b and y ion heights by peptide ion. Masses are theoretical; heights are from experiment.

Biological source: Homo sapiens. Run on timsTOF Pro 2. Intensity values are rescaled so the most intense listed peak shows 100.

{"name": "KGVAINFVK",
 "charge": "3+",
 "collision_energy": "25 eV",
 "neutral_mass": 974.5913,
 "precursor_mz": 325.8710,
 "mz_values": [246.181, 285.192, 356.229, 393.250, 469.313, 507.293, 620.377, 691.414],
 "intensity_values": [60, 43, 83, 33, 100, 36, 26, 23],
 "label": ["y2", "b3", "b4", "y3", "b5", "y4", "y5", "y6"]}

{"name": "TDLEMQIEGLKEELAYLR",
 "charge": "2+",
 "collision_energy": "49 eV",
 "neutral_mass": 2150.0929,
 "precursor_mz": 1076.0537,
 "mz_values": [459.209, 522.303, 590.249, 718.308, 764.430, 831.392, 893.473, 1017.456, 1021.568, 1191.673, 1320.716, 1433.800, 1561.858, 1692.899],
 "intensity_values": [55, 71, 100, 78, 62, 83, 50, 75, 94, 50, 40, 22, 73, 24],
 "label": ["b4", "y4", "b5", "b6", "y6", "b7", "y7", "b9", "y8", "y10", "y11", "y12", "y13", "y14"]}

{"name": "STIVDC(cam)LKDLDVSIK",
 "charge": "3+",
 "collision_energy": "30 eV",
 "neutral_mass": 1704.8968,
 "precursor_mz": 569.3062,
 "mz_values": [260.197, 446.297, 595.826, 653.340, 702.874, 759.416, 789.435, 917.530, 1030.614],
 "intensity_values": [51, 46, 46, 38, 100, 61, 34, 48, 10],
 "label": ["y2", "y4", "y10^2", "y11^2", "y12^2", "y13^2", "y7", "y8", "y9"]}

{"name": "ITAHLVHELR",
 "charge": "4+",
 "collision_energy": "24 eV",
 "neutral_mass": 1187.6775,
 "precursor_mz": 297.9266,
 "mz_values": [277.656, 288.203, 417.246, 423.235, 452.262, 536.319, 554.305, 653.373, 766.457, 772.446, 903.516],
 "intensity_values": [49, 75, 65, 32, 62, 46, 67, 62, 100, 5, 39],
 "label": ["y4^2", "y2", "y3", "b4", "y7^2", "b5", "y4", "y5", "y6", "b7", "y7"]}

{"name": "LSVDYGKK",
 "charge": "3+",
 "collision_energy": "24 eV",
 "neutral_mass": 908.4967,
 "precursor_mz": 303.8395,
 "mz_values": [275.208, 332.229, 495.293, 610.320, 709.388],
 "intensity_values": [83, 88, 92, 100, 53],
 "label": ["y2", "y3", "y4", "y5", "y6"]}

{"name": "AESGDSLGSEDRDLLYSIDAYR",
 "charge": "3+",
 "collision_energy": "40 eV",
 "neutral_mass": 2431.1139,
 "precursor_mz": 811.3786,
 "mz_values": [338.182, 409.219, 444.217, 460.167, 500.759, 524.246, 547.199, 557.301, 637.330, 660.271, 660.284, 692.865, 716.813, 717.305, 724.362, 773.355, 804.337, 814.899, 858.415, 886.926, 887.426, 943.468, 986.984, 1000.510, 1044.498, 1047.977, 1073.008, 1116.524, 1181.046],
 "intensity_values": [10, 53, 39, 31, 34, 46, 49, 26, 49, 20, 22, 48, 37, 37, 19, 45, 57, 58, 27, 96, 100, 61, 51, 46, 21, 21, 42, 92, 30],
 "label": ["y2", "y3", "y7^2", "b5", "y8^2", "y4", "b6", "y9^2", "y5", "b13^2", "b7", "y11^2", "b14^2", "b8", "y6", "b15^2", "b9", "y13^2", "y14^2", "y15^2", "y7", "y16^2", "y17^2", "y8", "y18^2", "b20^2", "y19^2", "y20^2", "y21^2"]}

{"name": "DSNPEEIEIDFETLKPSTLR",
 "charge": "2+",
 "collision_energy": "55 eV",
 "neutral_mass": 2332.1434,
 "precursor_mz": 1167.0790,
 "mz_values": [317.109, 543.205, 573.336, 672.247, 701.430, 785.331, 814.515, 914.374, 915.562, 1027.458, 1044.605, 1142.485, 1191.673, 1289.553, 1661.911],
 "intensity_values": [70, 57, 100, 49, 78, 51, 62, 9, 52, 51, 21, 48, 9, 51, 60],
 "label": ["b3", "b5", "y5", "b6", "y6", "b7", "y7", "b8", "y8", "b9", "y9", "b10", "y10", "b11", "y14"]}

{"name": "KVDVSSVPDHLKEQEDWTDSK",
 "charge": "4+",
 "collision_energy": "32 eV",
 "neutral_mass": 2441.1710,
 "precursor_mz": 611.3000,
 "mz_values": [349.172, 442.266, 450.219, 504.717, 616.330, 633.286, 636.299, 689.828, 715.398, 717.883, 751.326, 758.357, 812.451, 815.871, 864.397, 880.368, 903.947, 913.931, 927.478, 957.447, 1000.963, 1008.427, 1137.469, 1378.649],
 "intensity_values": [76, 44, 54, 62, 100, 33, 40, 41, 27, 58, 41, 54, 27, 63, 98, 46, 14, 45, 29, 48, 40, 14, 25, 24],
 "label": ["y3", "b4", "y4", "y8^2", "b6", "y10^2", "y5", "y11^2", "b7", "b13^2", "y6", "y12^2", "b8", "y13^2", "y14^2", "y7", "b16^2", "y15^2", "b9", "y16^2", "y17^2", "y8", "y9", "y11"]}

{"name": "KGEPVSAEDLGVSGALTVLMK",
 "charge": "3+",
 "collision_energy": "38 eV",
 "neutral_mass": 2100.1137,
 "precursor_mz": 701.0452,
 "mz_values": [278.153, 315.166, 391.237, 399.703, 412.219, 457.217, 460.268, 490.306, 509.802, 511.287, 542.269, 591.353, 591.804, 594.855, 598.320, 635.320, 652.368, 663.830, 669.357, 699.349, 704.438, 775.475, 798.399, 832.496, 855.949, 913.426, 919.528, 1018.597, 1026.510, 1075.618, 1083.532, 1182.600, 1269.632, 1326.654, 1397.691],
 "intensity_values": [26, 9, 19, 16, 9, 13, 16, 54, 13, 21, 28, 33, 20, 13, 18, 17, 7, 14, 19, 13, 13, 47, 20, 55, 16, 100, 82, 10, 23, 28, 69, 8, 14, 6, 7],
 "label": ["y2", "b3", "y3", "b8^2", "b4", "b9^2", "y9^2", "y4", "y10^2", "b5", "b11^2", "y5", "b12^2", "y12^2", "b6", "b13^2", "y13^2", "b14^2", "b7", "b15^2", "y6", "y7", "b8", "y8", "b18^2", "b9", "y9", "y10", "b10", "y11", "b11", "b12", "b13", "b14", "b15"]}

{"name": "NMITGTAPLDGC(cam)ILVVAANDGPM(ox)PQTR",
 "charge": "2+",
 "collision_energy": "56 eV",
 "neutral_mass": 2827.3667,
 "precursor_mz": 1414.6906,
 "mz_values": [802.388, 1031.458, 1173.532, 1371.669, 1457.713],
 "intensity_values": [53, 100, 54, 87, 44],
 "label": ["y7", "y9", "y11", "y13", "b14"]}